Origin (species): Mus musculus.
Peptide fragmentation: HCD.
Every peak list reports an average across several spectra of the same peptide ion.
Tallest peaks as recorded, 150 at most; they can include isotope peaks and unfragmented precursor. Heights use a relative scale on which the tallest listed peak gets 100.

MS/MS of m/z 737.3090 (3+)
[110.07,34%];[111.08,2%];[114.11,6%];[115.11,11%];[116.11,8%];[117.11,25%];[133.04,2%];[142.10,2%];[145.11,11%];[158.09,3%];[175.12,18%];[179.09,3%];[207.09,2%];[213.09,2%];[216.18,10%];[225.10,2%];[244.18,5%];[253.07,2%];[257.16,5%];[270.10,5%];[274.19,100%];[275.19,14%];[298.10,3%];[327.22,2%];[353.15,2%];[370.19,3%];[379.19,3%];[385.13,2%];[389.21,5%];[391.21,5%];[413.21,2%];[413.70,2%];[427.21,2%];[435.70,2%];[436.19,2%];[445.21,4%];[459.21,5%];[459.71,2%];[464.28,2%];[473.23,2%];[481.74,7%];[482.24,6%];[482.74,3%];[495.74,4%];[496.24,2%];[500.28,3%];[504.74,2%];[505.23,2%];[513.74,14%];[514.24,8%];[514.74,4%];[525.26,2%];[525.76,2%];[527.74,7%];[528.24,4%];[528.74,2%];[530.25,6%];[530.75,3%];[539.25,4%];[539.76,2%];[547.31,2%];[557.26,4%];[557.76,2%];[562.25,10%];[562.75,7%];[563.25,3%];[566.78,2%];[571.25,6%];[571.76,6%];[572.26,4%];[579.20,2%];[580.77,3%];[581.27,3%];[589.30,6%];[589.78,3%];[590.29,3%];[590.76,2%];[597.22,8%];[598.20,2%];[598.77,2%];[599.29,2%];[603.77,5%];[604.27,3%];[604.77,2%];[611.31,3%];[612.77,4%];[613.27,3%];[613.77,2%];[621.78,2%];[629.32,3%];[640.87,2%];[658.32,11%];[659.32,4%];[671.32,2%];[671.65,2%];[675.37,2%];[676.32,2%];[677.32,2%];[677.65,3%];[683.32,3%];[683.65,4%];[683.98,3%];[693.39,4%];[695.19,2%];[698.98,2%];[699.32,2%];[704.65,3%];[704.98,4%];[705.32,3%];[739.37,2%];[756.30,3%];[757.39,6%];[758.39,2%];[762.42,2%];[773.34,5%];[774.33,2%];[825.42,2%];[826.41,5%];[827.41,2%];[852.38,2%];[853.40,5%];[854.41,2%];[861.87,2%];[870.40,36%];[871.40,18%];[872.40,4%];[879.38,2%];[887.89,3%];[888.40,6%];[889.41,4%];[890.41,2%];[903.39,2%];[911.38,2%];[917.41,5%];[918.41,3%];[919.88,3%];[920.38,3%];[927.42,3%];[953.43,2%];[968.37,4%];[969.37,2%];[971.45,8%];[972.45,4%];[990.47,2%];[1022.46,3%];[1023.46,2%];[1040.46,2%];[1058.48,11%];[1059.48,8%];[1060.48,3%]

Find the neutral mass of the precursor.
2208.905 Da, where the mass equals 3 times (m/z − 1.00728).

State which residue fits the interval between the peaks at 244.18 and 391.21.
Gap: 147.03 | Match: methionine (M) with oxidation | Residue mass: 147.04

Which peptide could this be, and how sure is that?
(+144.10)-VM(+15.99)HTQC(+57.02)HSTPDS(+79.97)AEDVR
Confidence: 98%

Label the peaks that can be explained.
mz,ion
110.07,H immonium
111.08,H immonium isotope
114.11,tag reporter
115.11,tag reporter
116.11,tag reporter
117.11,tag reporter
133.04,C(cam) immonium
145.11,cleaved tag
158.09,y1-NH3
175.12,y1
207.09,internal HS-H2O
213.09,internal PD
216.18,a1
225.10,internal HS
244.18,b1
257.16,y2-NH3
270.10,internal C(+57.02)H-CO
274.19,y2
275.19,y2 isotope
298.10,internal C(+57.02)H
327.22,b2-CH4SO
370.19,b5-H2O 2+
379.19,b5 2+
385.13,internal C(+57.02)HS
389.21,y3
391.21,b2
435.70,y8-H3PO4 2+
459.21,b6 2+
459.71,b6 2+ isotope
464.28,b3-CH4SO
500.28,a3
527.74,b7 2+
528.24,b7 2+ isotope
528.74,b7 2+ 2nd isotope
562.25,b8-H2O 2+
562.75,b8-H2O 2+ isotope
563.25,b8-H2O 2+ 2nd isotope
571.25,b8 2+
571.76,b8 2+ isotope
572.26,b8 2+ 2nd isotope
589.30,y5
590.29,y5 isotope
611.31,b4-H2O
612.77,b9-H2O 2+
613.27,b9-H2O 2+ isotope
613.77,b9-H2O 2+ 2nd isotope
621.78,b9 2+
629.32,b4
658.32,y6-H3PO4
659.32,y6-H3PO4 isotope
695.19,internal PDS(+79.97)AED
704.65,precursor-H3PO4 3+
704.98,precursor-H3PO4 3+ isotope
705.32,precursor-H3PO4 3+ 2nd isotope
739.37,b5-H2O
756.30,y6
773.34,y7-H3PO4
774.33,y7-H3PO4 isotope
853.40,b6-CH4SO
854.41,b6-CH4SO isotope
870.40,y8-H3PO4
871.40,y8-H3PO4 isotope
872.40,y8-H3PO4 2nd isotope
889.41,a6
890.41,a6 isotope
917.41,b6
918.41,b6 isotope
919.88,b15-H3PO4 2+
920.38,b15-H3PO4 2+ isotope
968.37,y8
969.37,y8 isotope
971.45,y9-H3PO4
972.45,y9-H3PO4 isotope
990.47,b7-CH4SO
1058.48,y10-H3PO4
1059.48,y10-H3PO4 isotope
1060.48,y10-H3PO4 2nd isotope